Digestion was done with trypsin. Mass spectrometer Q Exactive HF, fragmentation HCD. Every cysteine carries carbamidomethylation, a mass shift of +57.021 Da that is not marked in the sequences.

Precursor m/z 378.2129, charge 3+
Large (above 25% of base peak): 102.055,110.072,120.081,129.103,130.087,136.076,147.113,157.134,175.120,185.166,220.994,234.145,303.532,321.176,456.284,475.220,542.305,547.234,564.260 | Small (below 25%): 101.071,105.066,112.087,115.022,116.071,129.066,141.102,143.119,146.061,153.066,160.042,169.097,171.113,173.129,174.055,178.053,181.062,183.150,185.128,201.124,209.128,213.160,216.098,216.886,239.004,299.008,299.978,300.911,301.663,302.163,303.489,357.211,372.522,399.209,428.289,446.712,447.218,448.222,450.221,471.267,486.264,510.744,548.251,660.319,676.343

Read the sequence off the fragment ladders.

The precursor is at m/z 378.2129, its charge is 3+, and its neutral mass is 1131.617 Da.

Stepping through the y ions from the C-terminus, beginning from water plus a proton (19.018):
y1 147.113: +128.095 = K
y2 234.145: +87.032 = S
y3 321.176: +87.031 = S
y4 450.221: +129.045 = E
y5 564.260: +114.039 = N
Subtracting the last y ion from MH+: 568.36 = a gap that this step does not resolve

b ions, from the N-terminus, starting at a proton (1.007):
b ion 357.211: +356.204 = a gap that this step does not resolve
b ion 456.284: +99.073 = V

From b 456.284, y 564.260 and the neutral mass: 113.09 = L/I

So far the sequence reads [356.204]VLNESSK, with masses in place of the unread parts. I and L are not distinguished.

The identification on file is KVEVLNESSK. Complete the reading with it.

356.204 Da is KVE, whose residues add up to 356.206.
Whole peptide: calculated 1131.614 Da, measured 1131.617.

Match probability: 99%
Labelled peaks: immonium E (102.055), y_1-18 (129.103), y_1-17 (130.087), y_1 (147.113), y_2 (234.145), y_3 (321.176), b_3 (357.211), a_4 (428.289), y_4 (450.221), b_4 (456.284), y_5-17 (547.234), y_5 (564.260), y_6-17 (660.319)